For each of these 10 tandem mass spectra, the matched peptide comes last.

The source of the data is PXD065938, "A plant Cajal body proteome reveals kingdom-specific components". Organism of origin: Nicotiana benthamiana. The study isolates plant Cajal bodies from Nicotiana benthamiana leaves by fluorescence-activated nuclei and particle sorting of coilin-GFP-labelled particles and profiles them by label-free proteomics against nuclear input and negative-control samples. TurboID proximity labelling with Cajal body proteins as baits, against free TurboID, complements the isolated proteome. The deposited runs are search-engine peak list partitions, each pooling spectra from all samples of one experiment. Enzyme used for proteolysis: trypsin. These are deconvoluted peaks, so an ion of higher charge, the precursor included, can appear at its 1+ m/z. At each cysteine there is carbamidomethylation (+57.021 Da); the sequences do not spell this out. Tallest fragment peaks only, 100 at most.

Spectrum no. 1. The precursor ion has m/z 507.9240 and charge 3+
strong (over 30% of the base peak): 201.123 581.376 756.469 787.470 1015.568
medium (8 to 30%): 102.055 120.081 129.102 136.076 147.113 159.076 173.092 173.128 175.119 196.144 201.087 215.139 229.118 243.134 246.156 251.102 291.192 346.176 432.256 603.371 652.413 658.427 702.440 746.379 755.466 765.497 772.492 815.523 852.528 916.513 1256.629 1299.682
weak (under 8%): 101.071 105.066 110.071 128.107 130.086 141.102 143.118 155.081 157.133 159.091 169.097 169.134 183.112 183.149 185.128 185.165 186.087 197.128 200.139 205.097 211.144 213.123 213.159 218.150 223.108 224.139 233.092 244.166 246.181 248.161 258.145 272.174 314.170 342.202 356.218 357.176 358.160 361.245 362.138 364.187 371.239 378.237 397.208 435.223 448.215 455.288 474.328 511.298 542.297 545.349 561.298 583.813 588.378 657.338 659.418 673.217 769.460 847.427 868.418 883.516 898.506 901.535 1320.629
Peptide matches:
  TVVDM[Oxidation]ITGQLSDAR | 90%
Annotation:
b2 201.123
a2 173.128
y2 246.156
y7 746.379
y1 175.119
y5 561.298
y4 448.215
y8 847.427
imm. Q 101.071
b4-H2O 397.208
b2-H2O 183.112

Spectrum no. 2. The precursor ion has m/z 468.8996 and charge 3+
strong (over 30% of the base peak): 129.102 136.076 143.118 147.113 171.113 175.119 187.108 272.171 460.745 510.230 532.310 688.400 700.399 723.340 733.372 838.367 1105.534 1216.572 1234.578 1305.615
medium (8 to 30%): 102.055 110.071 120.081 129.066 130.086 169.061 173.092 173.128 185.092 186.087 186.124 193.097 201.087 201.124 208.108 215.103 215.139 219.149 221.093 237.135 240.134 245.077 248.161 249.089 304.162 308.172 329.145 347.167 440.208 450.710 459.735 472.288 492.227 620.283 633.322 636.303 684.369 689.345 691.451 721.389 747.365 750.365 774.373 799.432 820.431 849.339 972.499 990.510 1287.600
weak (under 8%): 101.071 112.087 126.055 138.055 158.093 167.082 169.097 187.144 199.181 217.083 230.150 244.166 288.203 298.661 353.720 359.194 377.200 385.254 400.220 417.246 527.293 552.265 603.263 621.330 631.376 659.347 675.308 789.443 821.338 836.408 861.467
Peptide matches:
  VAEDEKIQDETK | 99%
Annotation:
y11 1305.615
y1-H2O 129.102
y10-H2O 1216.572
y1 147.113
a2 143.118
y10 1234.578
y6 733.372
b2 171.113
y9 1105.534
y2 248.161
y1-NH3 130.086
imm. E 102.055
y8 990.510
y8-H2O 972.499
y5 620.283
y11-H2O 1287.600
y4 492.227
y7 861.467
y3 377.200
y2-H2O 230.150
y3-H2O 359.194
imm. Q 101.071
y5-NH3 603.263

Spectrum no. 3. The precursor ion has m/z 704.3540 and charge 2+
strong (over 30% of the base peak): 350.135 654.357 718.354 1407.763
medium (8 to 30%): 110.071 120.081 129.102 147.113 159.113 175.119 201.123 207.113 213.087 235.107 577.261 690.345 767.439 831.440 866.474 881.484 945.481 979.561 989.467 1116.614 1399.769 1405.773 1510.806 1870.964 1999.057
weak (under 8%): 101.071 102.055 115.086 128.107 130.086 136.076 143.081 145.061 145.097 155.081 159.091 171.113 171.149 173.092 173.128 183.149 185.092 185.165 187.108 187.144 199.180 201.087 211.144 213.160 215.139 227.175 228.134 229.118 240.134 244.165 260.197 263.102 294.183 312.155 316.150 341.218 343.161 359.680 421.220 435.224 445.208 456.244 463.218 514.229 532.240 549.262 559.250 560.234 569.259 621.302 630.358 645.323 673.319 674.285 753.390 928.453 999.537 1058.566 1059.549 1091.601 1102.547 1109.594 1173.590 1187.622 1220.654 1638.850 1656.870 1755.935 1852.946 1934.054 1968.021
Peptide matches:
  SFDLNLPAEM[Oxidation]VR | 99%
Annotation:
y6 718.354
y6-CH4SO 654.357
b3 350.135
y8 945.481
a2 207.113
y7 831.440
imm. F 120.081
y8-CH4SO 881.484
y1 175.119
b6 690.345
b2 235.107
b5 577.261
y7-CH4SO 767.439
internal DLN 343.161
b5-NH3 560.234
imm. E 102.055
y10 1173.590
b4 463.218
y10-CH4SO 1109.594
y9 1058.566
y5 621.302
y3 421.220
b6-NH3 673.319
b4-H2O 445.208
a4 435.224
y6++ 359.680
b5-H2O 559.250
internal DLNL 456.244
y8-NH3 928.453
internal LNL 341.218

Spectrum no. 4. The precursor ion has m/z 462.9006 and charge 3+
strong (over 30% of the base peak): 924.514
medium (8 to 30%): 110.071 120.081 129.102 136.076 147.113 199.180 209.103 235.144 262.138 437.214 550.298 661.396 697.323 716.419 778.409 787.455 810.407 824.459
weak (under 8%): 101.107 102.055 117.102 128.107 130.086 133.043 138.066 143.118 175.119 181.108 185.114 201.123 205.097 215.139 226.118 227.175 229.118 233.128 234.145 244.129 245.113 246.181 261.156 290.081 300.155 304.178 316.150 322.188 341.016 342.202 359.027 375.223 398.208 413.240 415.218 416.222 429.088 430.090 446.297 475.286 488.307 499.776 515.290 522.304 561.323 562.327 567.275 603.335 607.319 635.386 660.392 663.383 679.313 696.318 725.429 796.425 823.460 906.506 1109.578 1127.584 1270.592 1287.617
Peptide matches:
  VCELCHITLNK | 90%
Annotation:
imm. H 110.071
y1 147.113
y1-H2O 129.102
y1-NH3 130.086
y10 1287.617
y9-H2O 1109.578
y2-NH3 244.129
y2 261.156
y4 475.286
imm. C(cam) 133.043
y10-NH3 1270.592
imm. E 102.055
y9 1127.584
y8++ 499.776
y6 725.429
imm. K 101.107

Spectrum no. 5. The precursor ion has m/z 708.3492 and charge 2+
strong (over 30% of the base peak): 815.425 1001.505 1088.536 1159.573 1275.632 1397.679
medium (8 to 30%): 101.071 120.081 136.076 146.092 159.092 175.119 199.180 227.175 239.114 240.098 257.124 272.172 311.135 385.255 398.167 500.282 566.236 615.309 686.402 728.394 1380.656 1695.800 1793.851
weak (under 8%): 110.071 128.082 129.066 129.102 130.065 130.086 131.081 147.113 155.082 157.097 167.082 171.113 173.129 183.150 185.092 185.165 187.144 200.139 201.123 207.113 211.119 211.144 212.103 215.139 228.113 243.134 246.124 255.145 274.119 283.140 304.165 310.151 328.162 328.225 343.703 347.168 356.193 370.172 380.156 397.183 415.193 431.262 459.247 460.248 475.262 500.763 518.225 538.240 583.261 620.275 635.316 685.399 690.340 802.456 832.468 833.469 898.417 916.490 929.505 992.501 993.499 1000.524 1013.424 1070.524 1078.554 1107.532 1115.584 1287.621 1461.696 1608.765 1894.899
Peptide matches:
  QQASWSLDDLPR | 99%
Annotation:
y7 815.425
y10 1159.573
y8 1001.505
y9 1088.536
b2-NH3 240.098
y3 385.255
y6 728.394
y4 500.282
y5 615.309
y1 175.119
y2 272.172
imm. W 159.092
b3-NH3 311.135
b2 257.124
b2-H2O 239.114
b4-NH3 398.167
a1 101.071
b3-H2O 310.151
b3 328.162
b9-H2O 1013.424
internal SL 201.123
internal SL-CO 173.129
y2-NH3 255.145
internal SW 274.119
internal SW-CO 246.124
internal LP 211.144
b4-H2O 397.183
internal LP-CO 183.150
y11 1287.621
y11-H2O++ 635.316
b5-H2O 583.261
b4 415.193
y9-H2O 1070.524

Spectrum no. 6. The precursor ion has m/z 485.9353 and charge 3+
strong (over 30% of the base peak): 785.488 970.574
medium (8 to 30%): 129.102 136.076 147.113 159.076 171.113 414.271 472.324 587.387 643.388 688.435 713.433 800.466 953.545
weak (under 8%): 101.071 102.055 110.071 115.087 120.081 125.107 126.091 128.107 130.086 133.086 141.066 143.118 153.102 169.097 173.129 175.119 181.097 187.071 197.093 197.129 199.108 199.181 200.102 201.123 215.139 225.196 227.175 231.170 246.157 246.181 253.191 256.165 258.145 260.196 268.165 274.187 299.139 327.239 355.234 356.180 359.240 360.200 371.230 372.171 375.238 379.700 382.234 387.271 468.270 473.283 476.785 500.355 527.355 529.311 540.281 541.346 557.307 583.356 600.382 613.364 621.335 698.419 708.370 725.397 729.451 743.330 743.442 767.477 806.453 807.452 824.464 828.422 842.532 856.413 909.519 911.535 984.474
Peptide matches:
  AQREEELQLLAR | 99%
Annotation:
y8-H2O 953.545
y4 472.324
y1 175.119
b6 743.330
y5 600.382
y3 359.240
b9-H2O++ 540.281
b7 856.413
y5-NH3 583.356
imm. Q 101.071
a7 828.422
y2 246.157
b2 200.102
b8 984.474
imm. E 102.055
b6++ 372.171

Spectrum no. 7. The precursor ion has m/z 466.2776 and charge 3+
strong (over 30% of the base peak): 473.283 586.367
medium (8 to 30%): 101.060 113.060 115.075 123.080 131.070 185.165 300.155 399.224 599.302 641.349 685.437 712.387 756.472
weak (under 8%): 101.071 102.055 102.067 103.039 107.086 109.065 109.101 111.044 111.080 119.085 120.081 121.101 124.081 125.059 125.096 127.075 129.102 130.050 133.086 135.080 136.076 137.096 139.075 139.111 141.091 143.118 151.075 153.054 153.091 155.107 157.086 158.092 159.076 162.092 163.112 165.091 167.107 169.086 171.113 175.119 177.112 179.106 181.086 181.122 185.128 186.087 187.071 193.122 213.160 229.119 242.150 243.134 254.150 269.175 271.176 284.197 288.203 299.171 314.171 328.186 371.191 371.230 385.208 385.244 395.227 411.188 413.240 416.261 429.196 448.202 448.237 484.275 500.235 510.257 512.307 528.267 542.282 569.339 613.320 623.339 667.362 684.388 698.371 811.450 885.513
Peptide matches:
  VLDALEAVLGQLR | 99%
Annotation:
y5 586.367
y4 473.283
b7 712.387
y6 685.437
a2 185.165
internal LDA 300.155
y7 756.472
b6 641.349
b4 399.224
y8 885.513
imm. E 102.055
y1 175.119
b2 213.160
internal ALE 314.171
b5 512.307
y3 416.261
internal DALE 429.196
b3 328.186
y2-NH3 271.176
internal LDAL 413.240
internal AV 171.113
internal AV-CO 143.118
internal DA 187.071
internal LE 243.134
internal LGQ 299.171
y2 288.203
internal AL 185.128
internal ALEA 385.208
y1-NH3 158.092
a7 684.388
imm. Q 101.071
internal GQ 186.087
y5-NH3 569.339
b6-H2O 623.339
a4 371.230
internal LD 229.119
b8 811.450
internal DA-CO 159.076
internal AVL 284.197
internal QL 242.150

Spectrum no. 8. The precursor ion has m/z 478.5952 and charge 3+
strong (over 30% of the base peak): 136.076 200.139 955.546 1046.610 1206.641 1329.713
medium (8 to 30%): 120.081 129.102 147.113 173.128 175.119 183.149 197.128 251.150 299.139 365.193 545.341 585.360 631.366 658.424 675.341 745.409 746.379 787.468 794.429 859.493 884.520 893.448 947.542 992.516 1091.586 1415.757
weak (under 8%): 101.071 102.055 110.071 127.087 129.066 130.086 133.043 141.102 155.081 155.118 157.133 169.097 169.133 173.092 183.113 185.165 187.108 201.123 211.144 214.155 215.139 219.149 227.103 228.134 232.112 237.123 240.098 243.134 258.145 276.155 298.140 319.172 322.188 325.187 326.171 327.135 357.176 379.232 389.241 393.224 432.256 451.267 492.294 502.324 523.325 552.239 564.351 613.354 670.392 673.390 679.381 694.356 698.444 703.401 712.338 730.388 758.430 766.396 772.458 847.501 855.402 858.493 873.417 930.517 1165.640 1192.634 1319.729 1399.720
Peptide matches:
  QLTVVFAEENRK | 99%
Annotation:
y7 893.448
y6 746.379
imm. F 120.081
y8 992.516
y1-H2O 129.102
y1 147.113
y5 675.341
y9 1091.586
imm. E 102.055
y10 1192.634
y1-NH3 130.086
b3-NH3 326.171
b5-H2O 523.325
a2 214.155
a1 101.071
b6-H2O 670.392
b3-H2O 325.187

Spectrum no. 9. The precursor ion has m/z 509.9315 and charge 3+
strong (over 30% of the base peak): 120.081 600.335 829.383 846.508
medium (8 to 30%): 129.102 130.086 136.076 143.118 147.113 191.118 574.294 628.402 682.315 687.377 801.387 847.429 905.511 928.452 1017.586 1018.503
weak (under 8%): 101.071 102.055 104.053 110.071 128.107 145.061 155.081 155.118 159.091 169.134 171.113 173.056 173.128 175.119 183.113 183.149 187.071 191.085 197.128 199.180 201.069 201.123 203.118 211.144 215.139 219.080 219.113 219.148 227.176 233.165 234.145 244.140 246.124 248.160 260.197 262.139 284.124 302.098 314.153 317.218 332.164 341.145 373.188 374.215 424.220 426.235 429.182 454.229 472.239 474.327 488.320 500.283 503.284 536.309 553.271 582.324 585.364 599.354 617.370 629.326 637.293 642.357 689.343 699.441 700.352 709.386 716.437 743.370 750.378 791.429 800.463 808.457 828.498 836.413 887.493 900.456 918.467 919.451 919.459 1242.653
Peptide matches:
  SRPPDEFVPGEGLK | 99%
Annotation:
y6 600.335
imm. F 120.081
b7 829.383
b6 682.315
y1 147.113
y1-H2O 129.102
b8 928.452
a7 801.387
y1-NH3 130.086
a8 900.456
imm. E 102.055
b5 553.271
internal PGEGL 454.229
y6-H2O 582.324
y3 317.218
internal PGEG 341.145
y2 260.197
y5 503.284
internal PGE 284.124
b2 244.140

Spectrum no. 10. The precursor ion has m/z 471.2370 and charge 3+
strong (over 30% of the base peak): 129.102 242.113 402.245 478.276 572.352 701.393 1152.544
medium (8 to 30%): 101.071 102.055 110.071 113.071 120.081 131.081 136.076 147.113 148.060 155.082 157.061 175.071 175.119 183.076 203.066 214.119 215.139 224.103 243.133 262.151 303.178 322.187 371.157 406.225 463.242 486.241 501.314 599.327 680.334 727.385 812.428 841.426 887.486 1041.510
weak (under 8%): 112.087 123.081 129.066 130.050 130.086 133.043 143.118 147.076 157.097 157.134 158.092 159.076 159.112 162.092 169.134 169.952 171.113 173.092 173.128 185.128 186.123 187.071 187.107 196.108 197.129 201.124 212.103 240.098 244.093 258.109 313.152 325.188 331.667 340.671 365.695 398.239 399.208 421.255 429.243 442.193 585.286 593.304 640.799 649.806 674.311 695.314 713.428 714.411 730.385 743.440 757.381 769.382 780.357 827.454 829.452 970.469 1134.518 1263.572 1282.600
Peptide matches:
  LEQAENQLSHSR | 99%
Annotation:
y10-NH3 1152.544
a2 215.139
y1 175.119
y4 486.241
y9 1041.510
imm. Q 101.071
b2 243.133
imm. E 102.055
imm. H 110.071
y5 599.327
y7 841.426
y2 262.151
y6 727.385
y8 970.469
y10++ 585.286
y3 399.208
y1-NH3 158.092
y11++ 649.806
y11-H2O++ 640.799
imm. R-NH3 112.087